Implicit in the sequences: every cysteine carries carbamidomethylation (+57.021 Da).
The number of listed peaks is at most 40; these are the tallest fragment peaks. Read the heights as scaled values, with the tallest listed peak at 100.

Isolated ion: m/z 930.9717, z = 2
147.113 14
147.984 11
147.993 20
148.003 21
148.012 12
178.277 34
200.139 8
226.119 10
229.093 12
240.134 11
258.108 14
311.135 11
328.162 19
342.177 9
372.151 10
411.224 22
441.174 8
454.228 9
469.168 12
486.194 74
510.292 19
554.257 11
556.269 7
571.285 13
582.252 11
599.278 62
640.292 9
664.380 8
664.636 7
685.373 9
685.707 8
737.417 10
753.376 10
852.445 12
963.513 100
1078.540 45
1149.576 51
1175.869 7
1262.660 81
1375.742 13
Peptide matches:
1) (carb)-DVNNILADPENIVTYK | 65%
2) something else | 35%
Precursor neutral mass: 1859.929 Da
Annotated peaks: {"147.11": "y1", "411.22": "y3", "510.29": "y4", "737.42": "y6", "963.51": "y8", "1078.54": "y9", "1149.58": "y10", "1262.66": "y11", "1375.74": "y12", "258.11": "b2", "372.15": "b3", "486.19": "b4", "599.28": "b5", "469.17": "b4-NH3", "582.25": "b5-NH3", "571.29": "a5", "229.09": "internal NN", "328.16": "internal VNN", "342.18": "internal NNI", "454.23": "internal PENI"}

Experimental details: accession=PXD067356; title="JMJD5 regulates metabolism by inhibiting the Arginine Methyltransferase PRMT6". Species in the dataset: Homo sapiens and Mus musculus. The study asks how the dioxygenase JMJD5 acts on its targets and identifies arginine hydroxylation of ISY1, which then inhibits PRMT6. These runs analyse ISY1 in the presence of wild-type or catalytically dead JMJD5, in triplicate, presumably to detect the JMJD5-dependent hydroxylation. Digestion was done with trypsin. Run on Orbitrap Fusion Lumos, fragmented with HCD.